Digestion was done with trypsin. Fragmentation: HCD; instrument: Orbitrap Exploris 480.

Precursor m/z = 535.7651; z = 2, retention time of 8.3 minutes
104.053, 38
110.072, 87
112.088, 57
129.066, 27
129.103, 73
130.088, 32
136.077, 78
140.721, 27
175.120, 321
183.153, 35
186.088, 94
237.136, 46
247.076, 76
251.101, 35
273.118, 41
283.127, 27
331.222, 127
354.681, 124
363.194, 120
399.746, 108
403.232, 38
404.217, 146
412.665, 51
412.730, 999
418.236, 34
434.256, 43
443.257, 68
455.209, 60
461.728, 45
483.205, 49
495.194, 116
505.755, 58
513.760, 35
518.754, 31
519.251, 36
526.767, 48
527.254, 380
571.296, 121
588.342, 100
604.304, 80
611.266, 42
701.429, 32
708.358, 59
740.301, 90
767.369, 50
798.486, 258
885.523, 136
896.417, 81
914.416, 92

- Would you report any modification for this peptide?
  No, none.

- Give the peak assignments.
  [(104.053, "imm M"), (110.072, "imm H"), (112.088, "imm R-NH3"), (175.120, "y1"), (237.136, "internal VH"), (247.076, "b2"), (331.222, "y2"), (354.681, "y5-NH3++"), (363.194, "y5++"), (404.217, "y6-NH3++"), (412.730, "y6++"), (455.209, "a4"), (461.728, "y7-NH3++"), (483.205, "b4"), (527.254, "parent-NH3++"), (571.296, "y4-NH3"), (611.266, "b5"), (708.358, "y5-NH3"), (740.301, "b6"), (896.417, "b7")]

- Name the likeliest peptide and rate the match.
  MDVHQERR
Estimated probability: 99%

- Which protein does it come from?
  Aminotransferase (C3Y92_13280, A0A4P6HN30, Solidesulfovibrio carbinolicus), residues 294 to 301.

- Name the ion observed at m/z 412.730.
  It is y6++ at m/z 412.730: the last 6 residues (VHQERR), charge 2+.

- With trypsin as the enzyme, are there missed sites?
  It contains 1, located after R7.

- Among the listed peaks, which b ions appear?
  b2, b4, b5, b6 and b7.